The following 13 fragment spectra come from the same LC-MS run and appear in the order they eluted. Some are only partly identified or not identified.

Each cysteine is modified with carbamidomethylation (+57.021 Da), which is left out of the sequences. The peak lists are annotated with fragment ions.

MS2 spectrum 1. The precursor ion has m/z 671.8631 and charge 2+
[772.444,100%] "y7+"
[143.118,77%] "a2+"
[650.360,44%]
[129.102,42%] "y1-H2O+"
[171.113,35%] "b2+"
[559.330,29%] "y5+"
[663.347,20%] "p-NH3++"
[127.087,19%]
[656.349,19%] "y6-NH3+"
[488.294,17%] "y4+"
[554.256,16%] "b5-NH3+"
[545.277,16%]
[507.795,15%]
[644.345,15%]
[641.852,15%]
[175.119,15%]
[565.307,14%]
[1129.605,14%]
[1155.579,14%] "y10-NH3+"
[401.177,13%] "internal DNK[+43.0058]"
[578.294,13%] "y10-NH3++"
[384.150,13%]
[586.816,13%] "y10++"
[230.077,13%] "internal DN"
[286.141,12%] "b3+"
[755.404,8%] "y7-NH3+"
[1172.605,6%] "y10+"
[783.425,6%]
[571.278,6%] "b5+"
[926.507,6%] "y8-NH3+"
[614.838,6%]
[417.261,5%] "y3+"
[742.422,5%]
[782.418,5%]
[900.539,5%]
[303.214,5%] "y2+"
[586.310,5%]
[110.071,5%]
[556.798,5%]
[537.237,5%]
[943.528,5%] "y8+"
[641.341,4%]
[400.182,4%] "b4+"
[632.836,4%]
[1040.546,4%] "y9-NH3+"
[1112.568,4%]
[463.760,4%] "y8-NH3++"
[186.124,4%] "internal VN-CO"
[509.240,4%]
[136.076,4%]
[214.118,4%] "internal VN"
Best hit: AVDNK[+43.0058]VNAANRK
Match confidence: highly likely, 90%
Precursor mass error: +0.3 ppm
Protein match: Protein sleepless (DPMN_056543, A0A9D4CUK9)
Position in protein: 58-69

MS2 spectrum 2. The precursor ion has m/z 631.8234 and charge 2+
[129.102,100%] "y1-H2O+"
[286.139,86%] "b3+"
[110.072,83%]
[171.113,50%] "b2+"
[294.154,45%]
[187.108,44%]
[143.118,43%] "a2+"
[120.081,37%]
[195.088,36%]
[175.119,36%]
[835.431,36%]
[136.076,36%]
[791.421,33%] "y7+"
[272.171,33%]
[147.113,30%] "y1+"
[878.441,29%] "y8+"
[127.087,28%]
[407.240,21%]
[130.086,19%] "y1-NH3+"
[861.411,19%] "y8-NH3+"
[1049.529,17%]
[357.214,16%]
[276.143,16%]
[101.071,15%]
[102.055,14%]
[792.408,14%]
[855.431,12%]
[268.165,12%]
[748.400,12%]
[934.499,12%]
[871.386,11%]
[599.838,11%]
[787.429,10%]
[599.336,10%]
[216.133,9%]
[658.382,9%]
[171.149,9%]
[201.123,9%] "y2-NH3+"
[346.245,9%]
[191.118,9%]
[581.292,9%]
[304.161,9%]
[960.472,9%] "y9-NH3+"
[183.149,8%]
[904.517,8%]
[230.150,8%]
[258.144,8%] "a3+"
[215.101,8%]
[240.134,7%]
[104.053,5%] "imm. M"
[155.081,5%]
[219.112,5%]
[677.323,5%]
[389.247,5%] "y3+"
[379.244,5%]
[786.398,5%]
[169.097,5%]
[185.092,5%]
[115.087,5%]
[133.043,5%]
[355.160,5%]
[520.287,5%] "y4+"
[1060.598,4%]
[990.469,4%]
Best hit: VADVSGDVMK[+43.0058]AK
Match confidence: highly likely, 90%
Precursor mass error: -1.1 ppm
Protein match: Staphylococcal nuclease domain-containing protein 1 (DPMN_051193, A0A9D4CJC2)
Position in protein: 501-512

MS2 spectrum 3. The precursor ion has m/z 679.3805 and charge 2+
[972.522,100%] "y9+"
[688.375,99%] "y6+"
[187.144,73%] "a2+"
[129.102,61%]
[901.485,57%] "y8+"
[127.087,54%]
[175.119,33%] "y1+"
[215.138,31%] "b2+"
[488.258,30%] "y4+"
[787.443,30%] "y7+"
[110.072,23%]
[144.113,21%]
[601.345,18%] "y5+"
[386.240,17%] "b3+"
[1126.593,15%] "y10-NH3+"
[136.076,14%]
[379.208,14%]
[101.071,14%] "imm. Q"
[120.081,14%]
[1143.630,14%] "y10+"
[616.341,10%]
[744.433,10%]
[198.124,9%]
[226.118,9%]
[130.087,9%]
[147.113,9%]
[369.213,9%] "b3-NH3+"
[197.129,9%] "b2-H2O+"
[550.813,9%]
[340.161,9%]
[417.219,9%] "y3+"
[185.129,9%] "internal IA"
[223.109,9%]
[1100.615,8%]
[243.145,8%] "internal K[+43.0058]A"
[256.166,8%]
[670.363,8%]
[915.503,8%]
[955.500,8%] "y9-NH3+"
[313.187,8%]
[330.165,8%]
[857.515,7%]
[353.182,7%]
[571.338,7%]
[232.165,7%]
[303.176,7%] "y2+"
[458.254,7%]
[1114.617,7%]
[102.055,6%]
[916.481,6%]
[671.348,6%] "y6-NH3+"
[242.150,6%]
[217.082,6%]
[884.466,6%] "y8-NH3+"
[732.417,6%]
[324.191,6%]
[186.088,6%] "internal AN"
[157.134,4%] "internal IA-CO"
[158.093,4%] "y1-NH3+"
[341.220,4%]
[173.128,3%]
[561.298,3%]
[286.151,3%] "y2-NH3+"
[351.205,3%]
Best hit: TLK[+43.0058]ANVSIANQR
Match confidence: highly likely, 90%
Precursor mass error: -0.7 ppm
Protein match: RRM domain-containing protein (DPMN_042834, A0A9D4HZ43)
Position in protein: 230-241

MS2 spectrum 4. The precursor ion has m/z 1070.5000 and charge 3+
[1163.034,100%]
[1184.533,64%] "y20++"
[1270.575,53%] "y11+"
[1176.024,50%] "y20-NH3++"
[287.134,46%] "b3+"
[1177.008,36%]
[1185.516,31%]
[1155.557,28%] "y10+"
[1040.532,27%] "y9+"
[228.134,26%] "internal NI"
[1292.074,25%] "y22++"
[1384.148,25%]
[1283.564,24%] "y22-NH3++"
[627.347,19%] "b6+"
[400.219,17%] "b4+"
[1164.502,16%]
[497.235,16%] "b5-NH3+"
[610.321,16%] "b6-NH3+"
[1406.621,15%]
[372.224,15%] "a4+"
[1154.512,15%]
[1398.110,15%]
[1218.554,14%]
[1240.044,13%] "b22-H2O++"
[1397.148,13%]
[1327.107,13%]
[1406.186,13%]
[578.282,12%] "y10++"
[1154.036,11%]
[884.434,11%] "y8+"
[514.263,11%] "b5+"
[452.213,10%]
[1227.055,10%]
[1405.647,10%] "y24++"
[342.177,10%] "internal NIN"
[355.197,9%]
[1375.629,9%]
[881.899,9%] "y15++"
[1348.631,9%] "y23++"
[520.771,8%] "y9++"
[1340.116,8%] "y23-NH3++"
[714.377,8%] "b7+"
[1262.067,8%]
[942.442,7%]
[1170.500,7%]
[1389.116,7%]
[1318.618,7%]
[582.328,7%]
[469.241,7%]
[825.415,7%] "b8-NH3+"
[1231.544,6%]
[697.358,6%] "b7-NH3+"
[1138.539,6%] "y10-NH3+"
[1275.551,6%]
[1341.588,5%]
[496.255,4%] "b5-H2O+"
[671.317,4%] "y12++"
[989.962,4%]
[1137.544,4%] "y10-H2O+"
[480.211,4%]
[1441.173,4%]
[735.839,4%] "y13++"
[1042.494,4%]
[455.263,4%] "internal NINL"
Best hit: TANINLSQPSYSK[+43.0058]YEEADDRGNVSHQSR
Match confidence: about even, 40%

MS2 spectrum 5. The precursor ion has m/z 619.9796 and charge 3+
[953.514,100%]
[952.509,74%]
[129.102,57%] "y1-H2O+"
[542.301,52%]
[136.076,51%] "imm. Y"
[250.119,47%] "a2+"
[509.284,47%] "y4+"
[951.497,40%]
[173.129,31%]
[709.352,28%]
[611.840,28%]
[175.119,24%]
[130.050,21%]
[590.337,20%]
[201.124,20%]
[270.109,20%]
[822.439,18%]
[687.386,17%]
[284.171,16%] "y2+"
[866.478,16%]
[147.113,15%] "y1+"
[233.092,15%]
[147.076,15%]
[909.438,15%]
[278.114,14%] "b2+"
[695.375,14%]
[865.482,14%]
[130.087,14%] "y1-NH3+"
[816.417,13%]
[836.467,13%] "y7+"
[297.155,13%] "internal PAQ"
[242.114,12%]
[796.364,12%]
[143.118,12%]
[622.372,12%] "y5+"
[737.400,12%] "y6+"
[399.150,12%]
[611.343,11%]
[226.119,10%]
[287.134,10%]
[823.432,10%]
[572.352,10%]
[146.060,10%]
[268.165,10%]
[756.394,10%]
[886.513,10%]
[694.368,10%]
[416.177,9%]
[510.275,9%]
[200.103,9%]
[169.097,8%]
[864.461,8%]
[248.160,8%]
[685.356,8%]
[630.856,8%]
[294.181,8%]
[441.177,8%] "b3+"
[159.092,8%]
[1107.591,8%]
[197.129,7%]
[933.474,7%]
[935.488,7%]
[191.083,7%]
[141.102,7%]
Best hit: NYYNPAQK[+43.0058]VDIPQHK
Match confidence: about even, 50%

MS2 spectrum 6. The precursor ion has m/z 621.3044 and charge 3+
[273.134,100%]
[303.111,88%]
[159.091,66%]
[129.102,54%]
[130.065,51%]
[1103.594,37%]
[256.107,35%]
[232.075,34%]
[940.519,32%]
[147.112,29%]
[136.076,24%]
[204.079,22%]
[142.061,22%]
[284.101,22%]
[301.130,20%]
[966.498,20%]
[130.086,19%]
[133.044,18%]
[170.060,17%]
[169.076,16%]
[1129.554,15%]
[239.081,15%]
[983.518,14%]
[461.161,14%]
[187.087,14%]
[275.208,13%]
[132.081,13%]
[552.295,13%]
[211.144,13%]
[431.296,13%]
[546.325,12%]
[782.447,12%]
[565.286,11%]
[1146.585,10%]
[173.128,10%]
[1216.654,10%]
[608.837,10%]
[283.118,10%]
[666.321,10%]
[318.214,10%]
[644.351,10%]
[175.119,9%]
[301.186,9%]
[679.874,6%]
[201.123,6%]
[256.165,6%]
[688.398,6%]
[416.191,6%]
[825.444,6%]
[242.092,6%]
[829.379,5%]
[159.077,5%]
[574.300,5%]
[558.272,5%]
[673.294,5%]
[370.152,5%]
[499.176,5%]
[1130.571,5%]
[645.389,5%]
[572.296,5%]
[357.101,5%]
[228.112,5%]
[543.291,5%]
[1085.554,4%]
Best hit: no confident match

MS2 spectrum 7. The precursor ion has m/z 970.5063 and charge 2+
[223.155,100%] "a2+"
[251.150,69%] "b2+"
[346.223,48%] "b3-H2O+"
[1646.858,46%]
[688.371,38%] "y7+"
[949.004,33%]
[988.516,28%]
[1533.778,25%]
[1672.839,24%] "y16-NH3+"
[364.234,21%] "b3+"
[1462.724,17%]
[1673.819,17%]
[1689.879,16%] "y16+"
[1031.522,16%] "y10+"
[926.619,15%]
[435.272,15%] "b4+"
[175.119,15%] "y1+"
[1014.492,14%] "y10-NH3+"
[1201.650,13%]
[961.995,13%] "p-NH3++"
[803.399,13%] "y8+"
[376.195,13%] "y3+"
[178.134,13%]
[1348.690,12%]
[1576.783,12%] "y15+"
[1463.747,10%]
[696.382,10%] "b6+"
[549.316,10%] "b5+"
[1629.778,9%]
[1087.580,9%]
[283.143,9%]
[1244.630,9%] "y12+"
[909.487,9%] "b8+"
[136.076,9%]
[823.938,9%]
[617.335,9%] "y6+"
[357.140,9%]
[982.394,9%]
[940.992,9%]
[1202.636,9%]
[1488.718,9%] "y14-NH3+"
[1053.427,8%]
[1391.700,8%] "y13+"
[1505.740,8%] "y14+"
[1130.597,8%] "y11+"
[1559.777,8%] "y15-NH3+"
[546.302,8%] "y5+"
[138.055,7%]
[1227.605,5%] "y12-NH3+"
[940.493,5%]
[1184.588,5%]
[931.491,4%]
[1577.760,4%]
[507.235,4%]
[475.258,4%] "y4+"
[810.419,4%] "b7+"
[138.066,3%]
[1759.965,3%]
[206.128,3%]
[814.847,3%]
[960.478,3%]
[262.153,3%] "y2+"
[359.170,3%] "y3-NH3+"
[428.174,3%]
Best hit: HILANFNVGK[+43.0058]DAAAVNSR
Match confidence: more likely than not, 65%

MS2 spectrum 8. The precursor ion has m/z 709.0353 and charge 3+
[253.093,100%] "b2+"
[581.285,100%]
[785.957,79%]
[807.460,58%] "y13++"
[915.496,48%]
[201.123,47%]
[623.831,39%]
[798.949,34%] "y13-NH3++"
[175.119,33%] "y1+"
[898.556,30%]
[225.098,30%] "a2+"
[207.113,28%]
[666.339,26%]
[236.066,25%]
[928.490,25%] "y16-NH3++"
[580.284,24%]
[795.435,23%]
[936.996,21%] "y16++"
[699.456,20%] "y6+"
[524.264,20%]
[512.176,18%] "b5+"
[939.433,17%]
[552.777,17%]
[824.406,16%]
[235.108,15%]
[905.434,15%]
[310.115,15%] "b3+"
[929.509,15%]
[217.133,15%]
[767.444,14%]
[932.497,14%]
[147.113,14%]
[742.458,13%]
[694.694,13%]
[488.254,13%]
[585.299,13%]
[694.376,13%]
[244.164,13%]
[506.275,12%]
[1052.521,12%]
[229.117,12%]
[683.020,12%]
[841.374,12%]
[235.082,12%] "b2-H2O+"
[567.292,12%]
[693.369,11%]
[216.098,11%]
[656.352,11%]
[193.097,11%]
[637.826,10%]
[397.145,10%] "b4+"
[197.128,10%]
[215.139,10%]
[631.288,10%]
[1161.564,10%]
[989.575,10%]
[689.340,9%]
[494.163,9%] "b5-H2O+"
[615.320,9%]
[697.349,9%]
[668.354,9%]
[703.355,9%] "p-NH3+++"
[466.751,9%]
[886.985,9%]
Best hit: DHGSDPVK[+43.0058]FREDLINIAR
Match confidence: less likely, 35%

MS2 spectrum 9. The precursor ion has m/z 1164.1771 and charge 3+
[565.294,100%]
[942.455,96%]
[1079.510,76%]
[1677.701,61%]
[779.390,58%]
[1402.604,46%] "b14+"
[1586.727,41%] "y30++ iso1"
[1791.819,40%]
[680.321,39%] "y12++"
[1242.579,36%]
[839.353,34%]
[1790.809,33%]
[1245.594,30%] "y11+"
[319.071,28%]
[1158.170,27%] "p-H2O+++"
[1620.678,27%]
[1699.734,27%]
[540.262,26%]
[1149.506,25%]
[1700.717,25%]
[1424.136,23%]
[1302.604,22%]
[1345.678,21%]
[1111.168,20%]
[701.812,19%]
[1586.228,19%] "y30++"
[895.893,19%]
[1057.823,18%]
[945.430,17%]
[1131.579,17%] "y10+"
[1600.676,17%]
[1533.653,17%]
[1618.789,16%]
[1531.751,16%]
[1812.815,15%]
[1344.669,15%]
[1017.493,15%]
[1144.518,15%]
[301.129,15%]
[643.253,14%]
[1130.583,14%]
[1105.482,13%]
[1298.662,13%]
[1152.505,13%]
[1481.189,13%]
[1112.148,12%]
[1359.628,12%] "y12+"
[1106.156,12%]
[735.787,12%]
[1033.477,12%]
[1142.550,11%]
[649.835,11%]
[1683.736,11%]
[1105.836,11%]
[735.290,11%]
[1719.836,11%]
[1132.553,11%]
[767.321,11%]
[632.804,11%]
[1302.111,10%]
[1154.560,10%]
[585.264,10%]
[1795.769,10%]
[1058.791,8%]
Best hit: MGMPPVGPGGYPM[+15.9949]NPQMGGMQNNSAQSEQKPEK
Match confidence: less likely, 20%
Alternatives: EDGTSVKCPGYACAVHTGKSGMTFSDFMGFFV (less likely, 10%); MGMPPVGPGGYPMNPQMGGM[+15.9949]QNNSAQSEQKPEK (less likely, 10%); MGMPPVGPGGYPMNPQM[+15.9949]GGMQNNSAQSEQKPEK (less likely, 5%)

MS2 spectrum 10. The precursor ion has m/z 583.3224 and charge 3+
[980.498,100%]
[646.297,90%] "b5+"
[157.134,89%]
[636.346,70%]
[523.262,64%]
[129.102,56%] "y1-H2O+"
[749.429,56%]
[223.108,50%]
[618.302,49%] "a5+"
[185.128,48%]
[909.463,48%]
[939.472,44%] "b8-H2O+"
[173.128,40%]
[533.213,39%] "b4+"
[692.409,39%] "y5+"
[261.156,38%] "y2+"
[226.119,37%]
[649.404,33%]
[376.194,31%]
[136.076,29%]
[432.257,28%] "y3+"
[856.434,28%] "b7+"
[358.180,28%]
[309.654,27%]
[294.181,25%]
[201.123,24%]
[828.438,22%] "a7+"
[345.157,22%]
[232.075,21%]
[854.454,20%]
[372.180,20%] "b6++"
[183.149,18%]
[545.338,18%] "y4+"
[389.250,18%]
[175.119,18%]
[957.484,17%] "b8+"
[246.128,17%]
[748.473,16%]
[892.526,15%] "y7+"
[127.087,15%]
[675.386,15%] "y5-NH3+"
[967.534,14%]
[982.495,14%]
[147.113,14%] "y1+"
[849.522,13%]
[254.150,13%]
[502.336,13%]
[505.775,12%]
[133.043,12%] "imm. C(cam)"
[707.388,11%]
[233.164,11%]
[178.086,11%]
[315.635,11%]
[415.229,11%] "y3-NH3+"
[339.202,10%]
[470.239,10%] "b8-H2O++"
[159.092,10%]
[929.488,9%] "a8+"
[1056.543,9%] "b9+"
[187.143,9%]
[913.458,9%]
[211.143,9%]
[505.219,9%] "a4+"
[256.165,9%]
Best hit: SRECLPLTVFLK[+43.0058]NK
Match confidence: highly likely, 90%
Precursor mass error: +0.2 ppm

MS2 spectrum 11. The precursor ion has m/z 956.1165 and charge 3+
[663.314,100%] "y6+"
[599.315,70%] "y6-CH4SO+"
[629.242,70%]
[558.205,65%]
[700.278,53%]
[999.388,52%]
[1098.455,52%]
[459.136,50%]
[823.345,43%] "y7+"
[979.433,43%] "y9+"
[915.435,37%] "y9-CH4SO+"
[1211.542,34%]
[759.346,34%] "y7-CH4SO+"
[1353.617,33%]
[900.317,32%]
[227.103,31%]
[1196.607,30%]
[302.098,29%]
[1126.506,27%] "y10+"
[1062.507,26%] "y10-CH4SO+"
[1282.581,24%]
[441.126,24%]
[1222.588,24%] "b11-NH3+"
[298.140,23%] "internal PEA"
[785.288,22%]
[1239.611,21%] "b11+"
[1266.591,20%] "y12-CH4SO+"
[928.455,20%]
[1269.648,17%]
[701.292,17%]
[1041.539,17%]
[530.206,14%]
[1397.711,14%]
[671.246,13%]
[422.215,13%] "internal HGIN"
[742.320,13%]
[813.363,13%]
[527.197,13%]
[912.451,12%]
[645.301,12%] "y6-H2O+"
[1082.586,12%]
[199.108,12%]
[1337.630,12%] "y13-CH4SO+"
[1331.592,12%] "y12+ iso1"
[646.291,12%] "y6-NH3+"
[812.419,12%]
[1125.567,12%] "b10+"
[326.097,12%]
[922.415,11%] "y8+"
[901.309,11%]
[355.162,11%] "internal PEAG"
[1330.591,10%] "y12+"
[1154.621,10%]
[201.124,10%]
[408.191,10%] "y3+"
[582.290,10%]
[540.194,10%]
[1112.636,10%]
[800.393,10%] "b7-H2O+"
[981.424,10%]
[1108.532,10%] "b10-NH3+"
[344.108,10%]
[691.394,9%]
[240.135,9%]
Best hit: FDK[+43.0058]DGVLHGINPEAGFFGVCPGTNM[+15.9949]K
Match confidence: about even, 40%

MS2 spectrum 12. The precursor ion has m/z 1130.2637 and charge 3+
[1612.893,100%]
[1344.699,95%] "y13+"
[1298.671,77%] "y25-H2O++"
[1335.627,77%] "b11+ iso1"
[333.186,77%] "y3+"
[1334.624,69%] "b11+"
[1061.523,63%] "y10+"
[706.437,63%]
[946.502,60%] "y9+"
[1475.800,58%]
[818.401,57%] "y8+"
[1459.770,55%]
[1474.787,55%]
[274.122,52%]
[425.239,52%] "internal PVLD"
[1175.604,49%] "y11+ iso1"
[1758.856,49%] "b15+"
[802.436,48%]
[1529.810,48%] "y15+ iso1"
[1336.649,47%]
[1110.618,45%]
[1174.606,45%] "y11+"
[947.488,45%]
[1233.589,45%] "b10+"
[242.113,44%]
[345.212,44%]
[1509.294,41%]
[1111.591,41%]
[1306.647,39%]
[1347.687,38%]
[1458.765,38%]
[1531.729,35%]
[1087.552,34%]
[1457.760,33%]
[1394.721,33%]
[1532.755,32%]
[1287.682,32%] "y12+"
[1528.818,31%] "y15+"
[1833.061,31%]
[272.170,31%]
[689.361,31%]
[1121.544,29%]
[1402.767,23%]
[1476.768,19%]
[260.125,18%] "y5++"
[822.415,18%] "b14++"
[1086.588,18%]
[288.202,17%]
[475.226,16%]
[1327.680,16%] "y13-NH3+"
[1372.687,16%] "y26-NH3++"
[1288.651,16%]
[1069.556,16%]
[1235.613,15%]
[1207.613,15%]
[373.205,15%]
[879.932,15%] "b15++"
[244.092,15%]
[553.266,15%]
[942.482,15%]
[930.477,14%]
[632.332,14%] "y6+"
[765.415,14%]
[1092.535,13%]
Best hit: ARPWNFGQFETPVLDVALGLLDKGELADTGR selected as M+3
Match confidence: highly likely, 90%
Protein match: Transglutaminase-like domain-containing protein (DPMN_180250, A0A9D4EDV7)
Position in protein: 226-256

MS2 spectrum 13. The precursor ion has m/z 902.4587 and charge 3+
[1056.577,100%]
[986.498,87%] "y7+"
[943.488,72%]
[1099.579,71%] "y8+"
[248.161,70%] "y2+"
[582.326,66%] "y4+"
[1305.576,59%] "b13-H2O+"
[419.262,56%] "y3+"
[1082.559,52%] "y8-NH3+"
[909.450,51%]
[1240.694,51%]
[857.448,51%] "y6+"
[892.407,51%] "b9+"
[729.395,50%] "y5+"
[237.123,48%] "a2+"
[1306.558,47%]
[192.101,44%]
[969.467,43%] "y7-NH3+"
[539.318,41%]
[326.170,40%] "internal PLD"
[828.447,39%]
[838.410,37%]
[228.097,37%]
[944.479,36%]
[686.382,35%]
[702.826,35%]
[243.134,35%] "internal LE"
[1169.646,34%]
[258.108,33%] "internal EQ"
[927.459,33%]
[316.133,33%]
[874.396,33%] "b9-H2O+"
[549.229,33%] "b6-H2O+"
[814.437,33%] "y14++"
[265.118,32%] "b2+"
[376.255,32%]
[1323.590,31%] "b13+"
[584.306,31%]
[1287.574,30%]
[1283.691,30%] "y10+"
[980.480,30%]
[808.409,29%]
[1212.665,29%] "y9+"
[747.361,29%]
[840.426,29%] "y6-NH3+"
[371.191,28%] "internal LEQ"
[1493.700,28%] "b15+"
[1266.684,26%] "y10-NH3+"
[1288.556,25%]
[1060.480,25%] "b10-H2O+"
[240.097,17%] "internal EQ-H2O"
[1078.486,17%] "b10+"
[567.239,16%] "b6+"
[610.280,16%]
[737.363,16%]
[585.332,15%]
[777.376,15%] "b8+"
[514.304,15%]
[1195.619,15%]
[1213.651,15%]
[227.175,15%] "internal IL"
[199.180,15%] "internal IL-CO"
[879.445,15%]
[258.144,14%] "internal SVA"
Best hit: YTGGTSPLDWTGSVAILEQFYK[+43.0058]TK
Match confidence: highly likely, 90%
Precursor mass error: +5.8 ppm

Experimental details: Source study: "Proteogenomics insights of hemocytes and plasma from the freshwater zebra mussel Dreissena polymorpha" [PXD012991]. This sample is of Dreissena polymorpha origin. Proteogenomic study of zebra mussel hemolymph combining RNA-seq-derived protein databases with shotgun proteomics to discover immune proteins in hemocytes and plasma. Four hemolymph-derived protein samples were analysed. Enzyme used for proteolysis: trypsin. Instrument = Q Exactive.